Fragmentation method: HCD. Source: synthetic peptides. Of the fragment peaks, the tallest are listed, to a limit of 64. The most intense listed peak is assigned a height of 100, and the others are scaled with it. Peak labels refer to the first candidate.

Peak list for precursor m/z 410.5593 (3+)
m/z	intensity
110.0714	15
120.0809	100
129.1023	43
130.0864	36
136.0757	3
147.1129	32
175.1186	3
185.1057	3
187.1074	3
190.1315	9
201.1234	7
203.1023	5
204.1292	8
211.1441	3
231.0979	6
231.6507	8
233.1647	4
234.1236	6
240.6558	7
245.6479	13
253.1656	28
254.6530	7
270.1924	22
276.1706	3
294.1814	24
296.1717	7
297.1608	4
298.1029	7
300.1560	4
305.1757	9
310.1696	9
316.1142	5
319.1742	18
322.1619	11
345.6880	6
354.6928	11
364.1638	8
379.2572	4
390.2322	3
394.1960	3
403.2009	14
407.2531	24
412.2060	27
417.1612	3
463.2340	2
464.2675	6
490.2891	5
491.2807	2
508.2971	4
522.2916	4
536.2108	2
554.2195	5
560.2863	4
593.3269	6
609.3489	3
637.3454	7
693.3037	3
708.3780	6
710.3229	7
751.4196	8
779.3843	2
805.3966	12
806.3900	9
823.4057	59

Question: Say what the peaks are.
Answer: y1 147.11, y2 294.18, y4 522.29, y5 593.33, b2 270.19, b3 407.25, b3^2 204.13, b4 508.30, b4^2 254.65, b5 637.35, b5^2 319.17, b6 708.38, b6^2 354.69, b7 823.41, b7^2 412.21, y1-H2O 129.10, y1-NH3 130.09, y2-H2O 276.17, b2-NH3 253.17, b4-H2O 490.29, b4-H2O^2 245.65, b5-H2O^2 310.17, b6-H2O^2 345.69, b7-H2O 805.40, b7-H2O^2 403.20, a3 379.26, a5 609.35, internal TE-CO 203.10, internal TE 231.10, internal EAD-H2O 298.10, internal ADI 300.16, internal EAD 316.11, internal TEAD 417.16, imm. H 110.07, imm. F 120.08

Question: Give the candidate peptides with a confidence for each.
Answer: IRHTEADIFK
Reliability: very high, 99%

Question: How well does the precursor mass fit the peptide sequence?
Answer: Calc. m/z 410.5594, error -0.3 ppm.

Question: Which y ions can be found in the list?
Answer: y1, y2, y4 and y5.

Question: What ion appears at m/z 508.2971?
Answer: At m/z 508.2971 the ion is b4, which denotes the first 4 residues (IRHT), charge 1+.